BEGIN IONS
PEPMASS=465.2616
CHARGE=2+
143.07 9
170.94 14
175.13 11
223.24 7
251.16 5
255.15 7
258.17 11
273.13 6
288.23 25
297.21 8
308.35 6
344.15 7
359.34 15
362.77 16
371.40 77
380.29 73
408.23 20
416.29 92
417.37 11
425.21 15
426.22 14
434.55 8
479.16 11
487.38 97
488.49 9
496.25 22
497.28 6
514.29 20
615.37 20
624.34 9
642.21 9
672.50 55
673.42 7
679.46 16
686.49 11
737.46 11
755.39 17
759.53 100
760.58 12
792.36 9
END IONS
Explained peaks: {"143.07": "a2+", "175.13": "y1+", "258.17": "b3+", "288.23": "y2+", "297.21": "b4-H2O+", "308.35": "y6++", "359.34": "y3+", "371.40": "y8-H2O++", "380.29": "y8++", "416.29": "y4+", "417.37": "y4+ isotope", "425.21": "b5-H2O+", "487.38": "y5+", "488.49": "y5+ isotope", "496.25": "b6-H2O+", "514.29": "b6+", "615.37": "y6+", "624.34": "b8-H2O+", "642.21": "b8+", "672.50": "y7+", "673.42": "y7+ isotope", "737.46": "b9-H2O+", "755.39": "b9+", "759.53": "y8+", "760.58": "y8+ isotope"}
Putative IDs:
* GLSGQAGAIR: near certain, 99%
Share of listed intensity explained: 83% | Backbone bonds with an ion: 8 of 9 | From protein: Small ribosomal subunit protein uS9 (rpsI, P21470) | Location: 71-80 | Taxon: Bacillus subtilis | Neutral mass: 928.509 Da | Termini: one end was not made by the enzyme

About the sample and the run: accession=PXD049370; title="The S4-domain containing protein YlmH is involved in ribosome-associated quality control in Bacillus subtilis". Sampled organism(s): Bacillus subtilis subsp. subtilis str. 168. Experimental condition: strain: 168; material: cells; medium: LB; extract: anti-FLAG affinity pull-down, in-gel tryptic digest. Digestion: trypsin. Recorded on Q Exactive Plus. The fragment scans are low resolution (about ±0.5 m/z).